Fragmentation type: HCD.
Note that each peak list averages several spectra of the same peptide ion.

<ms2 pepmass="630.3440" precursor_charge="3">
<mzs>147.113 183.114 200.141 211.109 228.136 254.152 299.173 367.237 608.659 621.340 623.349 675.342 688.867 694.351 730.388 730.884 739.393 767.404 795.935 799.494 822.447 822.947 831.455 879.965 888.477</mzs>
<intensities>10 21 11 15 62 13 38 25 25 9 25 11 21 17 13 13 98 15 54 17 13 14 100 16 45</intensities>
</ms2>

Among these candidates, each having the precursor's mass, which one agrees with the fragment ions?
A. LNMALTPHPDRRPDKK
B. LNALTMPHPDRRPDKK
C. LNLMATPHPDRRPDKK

B; LNALTMPHPDRRPDKK.

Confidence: 0.99
What each peak is: 147.113: y1, 200.141: a2, 211.109: b2-NH3, 228.136: b2, 299.173: b3, 623.349: y10^2, 688.867: y11^2, 730.388: y12-H2O^2, 730.884: y12-NH3^2, 739.393: y12^2, 795.935: y13^2, 799.494: y6, 822.447: y14-H2O^2, 822.947: y14-NH3^2, 831.455: y14^2, 879.965: y15-NH3^2, 888.477: y15^2